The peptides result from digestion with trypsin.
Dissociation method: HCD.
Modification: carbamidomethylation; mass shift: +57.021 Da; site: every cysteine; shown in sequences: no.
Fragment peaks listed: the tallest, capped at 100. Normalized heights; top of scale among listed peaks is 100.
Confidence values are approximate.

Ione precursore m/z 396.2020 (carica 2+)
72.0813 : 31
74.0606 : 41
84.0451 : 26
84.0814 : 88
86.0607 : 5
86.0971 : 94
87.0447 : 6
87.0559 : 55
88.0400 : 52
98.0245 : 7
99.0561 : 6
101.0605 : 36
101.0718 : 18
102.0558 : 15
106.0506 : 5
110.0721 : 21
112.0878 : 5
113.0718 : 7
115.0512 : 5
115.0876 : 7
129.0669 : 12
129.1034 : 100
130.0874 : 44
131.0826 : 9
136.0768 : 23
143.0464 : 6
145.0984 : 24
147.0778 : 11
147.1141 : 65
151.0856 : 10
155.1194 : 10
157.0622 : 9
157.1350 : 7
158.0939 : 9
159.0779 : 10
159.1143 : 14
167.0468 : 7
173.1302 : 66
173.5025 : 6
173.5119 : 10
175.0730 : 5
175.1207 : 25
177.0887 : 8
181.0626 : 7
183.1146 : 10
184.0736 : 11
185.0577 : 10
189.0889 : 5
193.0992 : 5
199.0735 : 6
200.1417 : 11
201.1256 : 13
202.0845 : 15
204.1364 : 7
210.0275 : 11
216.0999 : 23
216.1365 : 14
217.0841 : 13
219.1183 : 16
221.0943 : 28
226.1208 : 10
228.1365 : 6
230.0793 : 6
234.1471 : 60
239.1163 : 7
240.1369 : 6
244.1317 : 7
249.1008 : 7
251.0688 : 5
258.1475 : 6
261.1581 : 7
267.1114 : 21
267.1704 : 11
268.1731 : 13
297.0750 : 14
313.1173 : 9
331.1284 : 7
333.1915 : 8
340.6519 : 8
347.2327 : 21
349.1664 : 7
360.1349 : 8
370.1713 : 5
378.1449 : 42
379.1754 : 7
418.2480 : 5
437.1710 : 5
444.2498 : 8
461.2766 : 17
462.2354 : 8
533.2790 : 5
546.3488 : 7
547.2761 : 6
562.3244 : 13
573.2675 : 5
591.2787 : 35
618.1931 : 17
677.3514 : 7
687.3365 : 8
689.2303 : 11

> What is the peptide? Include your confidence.
NDTNLSK (prob. 0.99)

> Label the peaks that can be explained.
y_1 at 147.1141 | y_2 at 234.1471 | y_3 at 347.2327 | y_4 at 461.2766 | y_5 at 562.3244 | y_6 at 677.3514 | b_2 at 230.0793 | b_3 at 331.1284 | y_1-H2O at 129.1034 | y_1-NH3 at 130.0874 | y_2-H2O at 216.1365 | y_4-NH3 at 444.2498 | b_3-H2O at 313.1173 | a_1 at 87.0559 | a_2 at 202.0845 | Imm-T at 74.0606 | Imm-K-NH3 at 84.0814 | Imm-L/I at 86.0971 | Imm-D at 88.0400

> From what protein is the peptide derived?
Pentafunctional AROM polypeptide (ARO1, P08566), residues 42 to 48.

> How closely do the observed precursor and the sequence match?
A theoretical m/z of 396.1983 puts the error at +9.3 ppm.

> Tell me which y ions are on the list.
y1, y2, y3, y4, y5 and y6.